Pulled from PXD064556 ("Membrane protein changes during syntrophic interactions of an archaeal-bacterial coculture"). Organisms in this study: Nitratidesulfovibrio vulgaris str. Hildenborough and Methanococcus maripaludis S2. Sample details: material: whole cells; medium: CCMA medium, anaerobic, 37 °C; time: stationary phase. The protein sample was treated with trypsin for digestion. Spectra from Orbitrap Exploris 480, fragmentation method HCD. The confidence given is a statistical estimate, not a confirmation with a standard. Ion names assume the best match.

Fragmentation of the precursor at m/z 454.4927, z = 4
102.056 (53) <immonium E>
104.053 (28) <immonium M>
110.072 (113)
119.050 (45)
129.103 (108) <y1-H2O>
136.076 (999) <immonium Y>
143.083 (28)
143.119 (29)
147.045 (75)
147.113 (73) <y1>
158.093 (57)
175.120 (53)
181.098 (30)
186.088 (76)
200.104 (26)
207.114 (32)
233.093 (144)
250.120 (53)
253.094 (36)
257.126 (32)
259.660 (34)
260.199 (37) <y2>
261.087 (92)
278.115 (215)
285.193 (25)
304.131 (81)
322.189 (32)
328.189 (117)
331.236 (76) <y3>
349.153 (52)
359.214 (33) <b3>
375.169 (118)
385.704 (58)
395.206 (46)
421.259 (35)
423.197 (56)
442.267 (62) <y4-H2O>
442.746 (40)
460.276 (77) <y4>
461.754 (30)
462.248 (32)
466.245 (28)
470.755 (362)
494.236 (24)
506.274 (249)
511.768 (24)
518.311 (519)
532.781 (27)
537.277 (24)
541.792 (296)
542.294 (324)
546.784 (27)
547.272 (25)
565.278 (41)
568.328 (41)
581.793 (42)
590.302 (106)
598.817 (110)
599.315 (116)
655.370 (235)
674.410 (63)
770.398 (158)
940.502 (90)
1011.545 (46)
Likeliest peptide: MKVYYEKDANLEALK
Chance of being right: 0.90
Mods: none | Calculated monoisotopic mass: 1813.9284 Da | Error: +7.3 ppm | Bonds covered: 5 of 14 | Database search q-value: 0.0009 | Taxon: Nitratidesulfovibrio vulgaris
Looks chimeric with: YNAAGLDHPVFR (3+, m/z 453.90): 175.12 y1, 278.12 b2, 322.19 y2, 349.15 b3, 421.26 y3, 518.31 y4, 655.37 y5, 770.40 y6, 940.50 y8, 1011.55 y9